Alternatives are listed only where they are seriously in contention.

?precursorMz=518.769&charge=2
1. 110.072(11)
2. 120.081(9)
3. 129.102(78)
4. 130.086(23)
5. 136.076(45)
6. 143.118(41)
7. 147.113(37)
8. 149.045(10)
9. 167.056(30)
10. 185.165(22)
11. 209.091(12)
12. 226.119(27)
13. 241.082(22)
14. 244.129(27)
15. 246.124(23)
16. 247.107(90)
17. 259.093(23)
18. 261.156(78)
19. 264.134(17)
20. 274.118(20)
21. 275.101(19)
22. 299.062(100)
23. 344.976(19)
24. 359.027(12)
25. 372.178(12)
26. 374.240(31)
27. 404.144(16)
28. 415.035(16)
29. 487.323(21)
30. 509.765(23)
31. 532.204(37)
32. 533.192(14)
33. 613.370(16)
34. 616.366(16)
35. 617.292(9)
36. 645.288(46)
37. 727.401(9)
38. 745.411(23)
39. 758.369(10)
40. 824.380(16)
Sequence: QYEELINK
Match probability: 0.99
Calculated mass: 1035.5237 Da | Intensity explained: 58% | Cleavages seen: 6 of 7 | Precursor neutral mass: 1035.523 Da
Annotated peaks: 261.16 y2, 129.10 y1-H2O, 645.29 b5-H2O, 136.08 imm(Y), 532.20 b4-H2O, 147.11 y1, 374.24 y3, 244.13 y2-NH3, 259.09 internal EE, 509.77 precursor-H2O^2, 745.41 y6, 130.09 y1-NH3, 241.08 internal EE-H2O, 487.32 y4, 274.12 b2-H2O, 275.10 b2-NH3, 264.13 a2, 616.37 y5, 404.14 b3-NH3, 533.19 b4-NH3, 372.18 internal EEL, 758.37 b6-H2O, 727.40 y6-H2O

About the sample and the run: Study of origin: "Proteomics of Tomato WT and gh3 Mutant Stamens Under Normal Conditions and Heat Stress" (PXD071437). Organism of origin: Solanum lycopersicum. Sample details: strain: Micro-Tom; material: stamens from 10 mm floral buds. Proteins were cut into peptides with trypsin. The instrument in this experiment was Q Exactive.